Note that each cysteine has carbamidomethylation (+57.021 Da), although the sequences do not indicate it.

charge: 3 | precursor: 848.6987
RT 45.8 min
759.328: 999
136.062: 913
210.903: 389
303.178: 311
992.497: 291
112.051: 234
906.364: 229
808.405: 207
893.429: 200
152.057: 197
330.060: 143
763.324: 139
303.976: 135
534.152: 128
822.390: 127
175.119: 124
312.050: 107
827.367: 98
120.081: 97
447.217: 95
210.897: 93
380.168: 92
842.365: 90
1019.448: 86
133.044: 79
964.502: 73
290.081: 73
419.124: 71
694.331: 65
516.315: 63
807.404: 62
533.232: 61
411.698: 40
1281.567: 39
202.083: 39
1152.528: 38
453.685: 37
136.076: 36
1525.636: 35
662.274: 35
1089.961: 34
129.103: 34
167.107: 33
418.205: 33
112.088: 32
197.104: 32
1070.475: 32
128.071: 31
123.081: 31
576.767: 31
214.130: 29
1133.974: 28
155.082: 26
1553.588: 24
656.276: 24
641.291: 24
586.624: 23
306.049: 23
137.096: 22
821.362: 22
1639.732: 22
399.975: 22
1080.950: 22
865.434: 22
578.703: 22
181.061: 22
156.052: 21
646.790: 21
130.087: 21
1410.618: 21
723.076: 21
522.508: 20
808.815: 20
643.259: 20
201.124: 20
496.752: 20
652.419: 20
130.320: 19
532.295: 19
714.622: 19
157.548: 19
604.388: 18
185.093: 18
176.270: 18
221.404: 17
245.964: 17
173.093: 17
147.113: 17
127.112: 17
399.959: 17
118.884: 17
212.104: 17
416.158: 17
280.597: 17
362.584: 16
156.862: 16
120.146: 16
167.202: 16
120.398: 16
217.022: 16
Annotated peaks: 112.088 = imm(R-NH3) | 133.044 = imm(C(cam)) | 136.076 = imm(Y) | 175.119 = y1 | 197.104 = b2-NH3 | 214.130 = b2 | 290.081 = int. CE | 303.178 = y2 | 380.168 = y6^2 | 411.698 = b7^2 | 418.205 = y3 | 419.124 = int. CEE | 447.217 = b8^2 | 453.685 = y7^2 | 496.752 = b9^2 | 533.232 = y4 | 534.152 = int. CEED | 576.767 = b10^2 | 641.291 = b11^2 | 662.274 = y5 | 694.331 = b6 | 759.328 = y6 | 763.324 = b13^2 | 822.390 = b7 | 827.367 = parent-CH4SO^3 | 842.365 = y7-CH4SO | 865.434 = a8 | 893.429 = b8 | 906.364 = y7 | 964.502 = a9 | 992.497 = b9 | 1019.448 = y8 | 1070.475 = y9-CH4SO | 1152.528 = b10 | 1281.567 = b11 | 1410.618 = b12 | 1525.636 = b13
Top hit: GRPYGYQAVCEEDLM(+15.99)PEDDQR
Posterior probability: 99%
Chemical formula: C105H158N30O40S2
Theoretical neutral mass: 2543.0693 Da
Precursor mass error: +2.0 ppm
Explained intensity: 52%
Cleavages seen: 16 of 20
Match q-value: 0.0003

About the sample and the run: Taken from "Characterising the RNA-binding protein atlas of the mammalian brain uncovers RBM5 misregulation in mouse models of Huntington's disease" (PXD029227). Sample organism: Mus musculus. The study develops brain-pCLAP, a UV cross-linking and oligo(dT) pull-down workflow that identifies RNA-binding proteins and their RNA-binding regions in mouse brain. In these runs, one hemisphere of each wild-type mouse brain was UV cross-linked and the other was left un-cross-linked as background control. Four mice were used. Sample conditions: material: brain hemisphere dissociated cells; genotype: wild type (R6/2 littermate); treatment: UV cross-linked (254 nm); extract: oligo(dT) pull-down of RNA-bound peptides; method: Q Exactive HF, C18 nanoLC, DDA. Peptides were produced with trypsin as the protease. Fragmentation was carried out by HCD.